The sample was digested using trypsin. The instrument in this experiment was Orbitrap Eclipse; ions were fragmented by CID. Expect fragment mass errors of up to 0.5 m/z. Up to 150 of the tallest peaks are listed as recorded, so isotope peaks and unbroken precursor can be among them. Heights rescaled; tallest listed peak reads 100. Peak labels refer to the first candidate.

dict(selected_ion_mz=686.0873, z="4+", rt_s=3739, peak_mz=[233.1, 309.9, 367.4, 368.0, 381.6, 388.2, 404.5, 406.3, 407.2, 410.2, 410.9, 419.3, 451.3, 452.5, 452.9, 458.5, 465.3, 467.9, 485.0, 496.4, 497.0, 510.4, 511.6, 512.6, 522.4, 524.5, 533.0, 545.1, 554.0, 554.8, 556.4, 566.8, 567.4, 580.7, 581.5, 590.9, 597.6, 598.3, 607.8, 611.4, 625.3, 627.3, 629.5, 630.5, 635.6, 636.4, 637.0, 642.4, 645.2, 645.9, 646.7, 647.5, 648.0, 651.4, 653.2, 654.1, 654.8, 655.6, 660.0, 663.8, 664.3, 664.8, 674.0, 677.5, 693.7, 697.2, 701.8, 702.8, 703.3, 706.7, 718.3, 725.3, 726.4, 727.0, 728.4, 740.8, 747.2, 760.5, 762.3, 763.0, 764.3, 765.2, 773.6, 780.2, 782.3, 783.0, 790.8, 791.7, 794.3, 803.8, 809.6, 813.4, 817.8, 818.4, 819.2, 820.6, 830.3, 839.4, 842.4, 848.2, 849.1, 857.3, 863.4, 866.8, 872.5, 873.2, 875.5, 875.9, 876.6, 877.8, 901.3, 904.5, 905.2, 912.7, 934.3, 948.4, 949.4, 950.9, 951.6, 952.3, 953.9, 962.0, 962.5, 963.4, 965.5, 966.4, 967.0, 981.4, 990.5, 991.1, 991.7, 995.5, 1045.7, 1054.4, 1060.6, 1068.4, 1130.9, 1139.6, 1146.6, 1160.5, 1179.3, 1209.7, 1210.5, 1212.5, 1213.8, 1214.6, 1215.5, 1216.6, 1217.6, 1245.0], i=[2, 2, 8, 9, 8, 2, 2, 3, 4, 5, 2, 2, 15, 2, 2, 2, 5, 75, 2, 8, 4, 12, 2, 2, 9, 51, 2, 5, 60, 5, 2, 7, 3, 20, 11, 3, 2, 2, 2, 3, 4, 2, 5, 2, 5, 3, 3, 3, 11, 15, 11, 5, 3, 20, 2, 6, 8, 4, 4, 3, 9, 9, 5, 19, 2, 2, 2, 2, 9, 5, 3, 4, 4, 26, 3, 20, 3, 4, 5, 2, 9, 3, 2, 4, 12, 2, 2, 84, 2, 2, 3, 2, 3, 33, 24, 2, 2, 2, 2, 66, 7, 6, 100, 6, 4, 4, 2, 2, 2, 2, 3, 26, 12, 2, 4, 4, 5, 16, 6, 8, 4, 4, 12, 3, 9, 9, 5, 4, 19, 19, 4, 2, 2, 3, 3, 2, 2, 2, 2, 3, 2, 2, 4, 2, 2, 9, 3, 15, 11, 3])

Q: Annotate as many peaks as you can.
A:
451.3: y1
522.4: y2
764.3: y4
554.0: y7^2
646.7: y9^2
727.0: y10^2
791.7: y11^2
848.2: y12^2
904.5: y13^2
990.5: y15^2
465.3: b1
625.3: b2
762.3: b3
381.6: b3^2
934.3: b5
467.9: b5^2
524.5: b6^2
1160.5: b7
580.7: b7^2
645.2: b8^2
818.4: b11^2
703.3: b15^3
740.8: b16^3
452.5: y1+i
765.2: y4+i

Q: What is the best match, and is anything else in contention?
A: (tmtpro)-C(cam)C(cam)HGDLLEC(cam)ADDRAELAK(tmtpro), 0.99

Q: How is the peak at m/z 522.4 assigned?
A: That peak, m/z 522.4, is y2: the last 2 residues (AK), charge 1+.

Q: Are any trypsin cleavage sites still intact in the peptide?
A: After R13; 1 in total.